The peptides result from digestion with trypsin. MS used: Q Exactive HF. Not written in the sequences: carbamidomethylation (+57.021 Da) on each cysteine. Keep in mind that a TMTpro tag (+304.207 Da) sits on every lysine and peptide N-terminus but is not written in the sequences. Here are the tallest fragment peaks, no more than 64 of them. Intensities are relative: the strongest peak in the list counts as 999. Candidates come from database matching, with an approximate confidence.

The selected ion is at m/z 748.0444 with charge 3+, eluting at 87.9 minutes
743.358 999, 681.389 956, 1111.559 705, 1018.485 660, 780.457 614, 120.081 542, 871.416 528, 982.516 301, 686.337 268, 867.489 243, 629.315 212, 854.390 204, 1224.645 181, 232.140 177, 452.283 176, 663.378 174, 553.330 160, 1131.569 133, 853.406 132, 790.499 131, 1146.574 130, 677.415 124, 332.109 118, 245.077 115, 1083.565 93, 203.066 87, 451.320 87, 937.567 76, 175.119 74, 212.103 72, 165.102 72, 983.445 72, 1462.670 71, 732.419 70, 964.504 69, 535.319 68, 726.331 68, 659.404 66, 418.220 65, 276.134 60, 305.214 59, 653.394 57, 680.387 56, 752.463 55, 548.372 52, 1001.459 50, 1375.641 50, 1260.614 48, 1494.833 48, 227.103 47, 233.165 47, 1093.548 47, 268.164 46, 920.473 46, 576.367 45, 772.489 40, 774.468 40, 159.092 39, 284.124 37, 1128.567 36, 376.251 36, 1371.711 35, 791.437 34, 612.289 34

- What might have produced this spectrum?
  * FTQVSDELFQGGPNWGR - high

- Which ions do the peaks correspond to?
    120.081 Imm-F
  159.092 Imm-W
  175.119 y1
  203.066 SD internal
  212.103 PN internal
  232.140 y2
  245.077 DE internal
  276.134 FQ internal
  305.214 intact tag
  332.109 SDE internal
  418.220 y3
  452.283 b1
  535.319 b2-18
  553.330 b2
  612.289 y5-17
  629.315 y5
  653.394 a3
  663.378 b3-18
  681.389 b3
  686.337 y6
  726.331 y7-17
  743.358 y7
  752.463 a4
  780.457 b4
  854.390 y8-17
  867.489 b5
  871.416 y8
  964.504 b6-18
  982.516 b6
  1001.459 y9-17
  1018.485 y9
  1083.565 a7
  1093.548 b7-18
  1111.559 b7
  1131.569 y10
  1224.645 b8
  1260.614 y11
  1371.711 b9
  1375.641 y12
  1462.670 y13

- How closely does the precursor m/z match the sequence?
  The theoretical m/z is 748.0453, which gives an error of -1.1 ppm.

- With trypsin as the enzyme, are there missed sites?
  There are none.

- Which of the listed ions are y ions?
  y1, y2, y3, y5, y6, y7, y8, y9, y10, y11, y12 and y13.